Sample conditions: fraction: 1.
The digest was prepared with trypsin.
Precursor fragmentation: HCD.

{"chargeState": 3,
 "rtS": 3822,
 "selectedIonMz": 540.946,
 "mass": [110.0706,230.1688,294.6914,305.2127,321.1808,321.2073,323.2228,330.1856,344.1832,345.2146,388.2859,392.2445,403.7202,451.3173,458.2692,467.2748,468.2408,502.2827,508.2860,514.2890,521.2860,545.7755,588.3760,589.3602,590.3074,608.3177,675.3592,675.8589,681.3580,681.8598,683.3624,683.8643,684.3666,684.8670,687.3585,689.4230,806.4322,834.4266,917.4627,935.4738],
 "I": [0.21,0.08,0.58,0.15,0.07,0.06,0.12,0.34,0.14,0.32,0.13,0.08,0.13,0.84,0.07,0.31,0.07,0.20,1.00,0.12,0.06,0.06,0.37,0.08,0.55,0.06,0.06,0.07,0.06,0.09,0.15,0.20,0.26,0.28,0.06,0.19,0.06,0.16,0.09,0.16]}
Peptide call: (tmtpro)-SES(ph)PFTHK(tmtpro) (0.90)
Elemental formula: C57[13C]14H112N13[15N]4O23P
Calculated mass: 1619.8206 Da
Observed mass: 1619.816 Da
Ion assignments: 110.0706 [imm H], 294.6914 [y2++], 305.2127 [cleaved tag], 345.2146 [y3++], 392.2445 [b1], 451.3173 [y1], 458.2692 [y5-H2O++], 467.2748 [y5++], 508.2860 [p-H3PO4+++], 521.2860 [b2], 588.3760 [y2], 590.3074 [b3-H3PO4], 687.3585 [b4-H3PO4], 689.4230 [y3], 834.4266 [b5-H3PO4], 935.4738 [b6-H3PO4]